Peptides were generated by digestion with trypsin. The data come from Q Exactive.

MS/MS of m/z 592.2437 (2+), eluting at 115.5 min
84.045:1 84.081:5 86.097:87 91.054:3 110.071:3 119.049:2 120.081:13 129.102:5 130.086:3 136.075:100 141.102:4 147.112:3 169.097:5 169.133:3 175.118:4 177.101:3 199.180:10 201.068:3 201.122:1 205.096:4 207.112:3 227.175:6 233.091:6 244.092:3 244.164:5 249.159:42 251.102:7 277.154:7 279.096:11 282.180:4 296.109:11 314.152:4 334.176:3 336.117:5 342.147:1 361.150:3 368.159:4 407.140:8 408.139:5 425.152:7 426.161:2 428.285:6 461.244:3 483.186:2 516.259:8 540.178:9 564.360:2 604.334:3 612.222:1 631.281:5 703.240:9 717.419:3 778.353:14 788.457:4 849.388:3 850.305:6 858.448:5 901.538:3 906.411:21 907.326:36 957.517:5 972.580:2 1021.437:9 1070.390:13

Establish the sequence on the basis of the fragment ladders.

Charge 2+ and m/z 592.2437 put the neutral mass of the precursor at 1182.473 Da.

y-ion series, C-terminus onward, starting at 19.018 (water plus a proton):
y1 147.112: +128.094 = K
y2 296.109: +148.997 = C(+45.99)
y3 425.152: +129.043 = E
y4 540.178: +115.026 = D
y5 703.240: +163.062 = Y
y6 850.305: +147.065 = F
y7 907.326: +57.021 = G
y8 1070.390: +163.064 = Y
From the last y ion to the whole peptide (MH+): 113.09 = L/I

Reading the b ions from the N-terminus, with a proton (1.007) as the start:
b2 277.154: +276.147 = a gap (could be L/I + Y, in either order)
b3 334.176: +57.022 = G

For the matched peptide, IYGFYDEC[+45.9877]K, the calculated mass is 1182.473 Da. Telling L from I takes more than these masses.

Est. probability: 99%
Explained peaks: [(147.112, "y1+"), (296.109, "y2+"), (425.152, "y3+"), (540.178, "y4+"), (703.240, "y5+"), (850.305, "y6+"), (907.326, "y7+"), (1070.390, "y8+"), (277.154, "b2+"), (334.176, "b3+"), (129.102, "y1-H2O+"), (130.086, "y1-NH3+"), (407.140, "y3-H2O+"), (249.159, "a2+"), (177.101, "int GF-CO"), (205.096, "int GF"), (251.102, "int YD-CO"), (279.096, "int YD"), (368.159, "int YGF"), (408.139, "int YDE"), (483.186, "int GFYD"), (84.045, "immonium E-H2O"), (84.081, "immonium K-NH3"), (86.097, "immonium L/I"), (120.081, "immonium F"), (136.075, "immonium Y")]